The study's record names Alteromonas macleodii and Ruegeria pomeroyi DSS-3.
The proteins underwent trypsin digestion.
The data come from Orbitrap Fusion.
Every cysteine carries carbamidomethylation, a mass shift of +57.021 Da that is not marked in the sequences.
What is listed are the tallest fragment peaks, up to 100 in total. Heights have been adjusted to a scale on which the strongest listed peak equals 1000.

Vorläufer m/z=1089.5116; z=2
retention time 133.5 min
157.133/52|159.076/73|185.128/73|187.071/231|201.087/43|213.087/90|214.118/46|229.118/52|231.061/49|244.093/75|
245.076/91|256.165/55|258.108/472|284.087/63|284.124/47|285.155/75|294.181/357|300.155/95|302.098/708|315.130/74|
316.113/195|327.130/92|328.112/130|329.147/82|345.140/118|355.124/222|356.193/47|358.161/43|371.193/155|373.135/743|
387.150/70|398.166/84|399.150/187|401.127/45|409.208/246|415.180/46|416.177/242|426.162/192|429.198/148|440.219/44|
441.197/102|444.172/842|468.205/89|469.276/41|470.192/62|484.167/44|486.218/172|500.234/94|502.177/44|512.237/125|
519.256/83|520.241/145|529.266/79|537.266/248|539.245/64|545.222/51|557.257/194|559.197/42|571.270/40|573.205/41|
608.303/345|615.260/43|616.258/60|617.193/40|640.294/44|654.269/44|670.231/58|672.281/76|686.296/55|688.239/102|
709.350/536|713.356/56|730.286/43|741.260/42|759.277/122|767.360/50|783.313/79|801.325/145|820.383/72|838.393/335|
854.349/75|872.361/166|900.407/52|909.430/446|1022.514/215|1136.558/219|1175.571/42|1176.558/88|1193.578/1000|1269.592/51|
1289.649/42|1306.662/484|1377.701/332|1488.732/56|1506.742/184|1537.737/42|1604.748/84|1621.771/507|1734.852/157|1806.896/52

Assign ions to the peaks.
y2 +FK	294.181
y3 +D	409.208
y4 +Q	537.266
y5 +A	608.303
y6 +T	709.350
y7 +E	838.393
y8 +A	909.430
y9 +L	1022.514
y10 +N	1136.558
y11 +G	1193.578
y12 +L	1306.662
y13 +A	1377.701
y14 +E	1506.742
y15 +D	1621.771
y16 +I	1734.852
b2 +AD	187.071
b3 +D	302.098
b4 +A	373.135
b5 +A	444.172
b6 +I	557.257
b7 +D	672.281
b8 +E	801.325
b9 +A	872.361
b13	1269.592
y4-H2O	519.256
y4-NH3	520.241
y7-H2O	820.383
y11-H2O	1175.571
y11-NH3	1176.558
y14-H2O	1488.732
y15-NH3	1604.748
b3-H2O	284.087
b4-H2O	355.124
b5-H2O	426.162
b6-H2O	539.245
b7-H2O	654.269
b8-H2O	783.313
b9-H2O	854.349
a2	159.076
a4	345.140
a5	416.177
internal-AI-CO	157.133
internal-AI	185.128
internal-EA	201.087
internal-ID	229.118
internal-DD	231.061
internal-QD	244.093
internal-DE	245.076
internal-AAI	256.165
internal-DAA	258.108
internal-LGN	285.155
internal-AID	300.155
internal-AQD	315.130
internal-DEA	316.113
internal-ALGN	356.193
internal-IDE	358.161
internal-DAAI	371.193
internal-AIDE	429.198

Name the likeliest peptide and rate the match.
ADDAAIDEALGNLAETAQDFK (very strong, 99%)